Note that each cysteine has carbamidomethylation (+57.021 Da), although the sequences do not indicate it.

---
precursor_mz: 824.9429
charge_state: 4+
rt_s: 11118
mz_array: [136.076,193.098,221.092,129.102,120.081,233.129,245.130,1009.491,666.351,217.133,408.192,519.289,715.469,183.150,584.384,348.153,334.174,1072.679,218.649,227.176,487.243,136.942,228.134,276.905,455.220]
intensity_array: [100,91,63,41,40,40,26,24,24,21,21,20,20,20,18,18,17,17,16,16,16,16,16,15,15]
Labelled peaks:
  136.076 imm. Y
  193.098 a2
  221.092 b2
  129.102 y1-H2O
  120.081 imm. F
  245.130 PF internal
  217.133 PF-CO internal
  408.192 PYF internal
  715.469 y6
  584.384 y5-H2O
  348.153 SPY internal
  334.174 b3
  1072.679 y9
  227.176 IL internal
  228.134 IN internal
Top candidate: GYLSPYFINKPETGTAELENPFILLVDKK
Confidence in the match: weak, 60%
Alternatives: something unlisted [weak, 40%]
Precursor neutral mass: 3295.742 Da

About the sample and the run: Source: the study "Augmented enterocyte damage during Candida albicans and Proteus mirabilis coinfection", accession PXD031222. Species listed for the study: Candida albicans and Proteus mirabilis HI4320. Pellets were bead-beaten in SDS lysis buffer; supernatants were concentrated on C4 SPE. Proteins were reduced, alkylated, acetone-precipitated and digested with trypsin/LysC. Nano-LC on a 50 cm C18 column, positive ESI, Q Exactive HF data-dependent Top15 HCD, label-free. Sample details: strain: HI4320; medium: KBM cell culture medium; treatment: none (unconditioned medium); time: 5 h. Digestion: trypsin. Instrument = Q Exactive HF.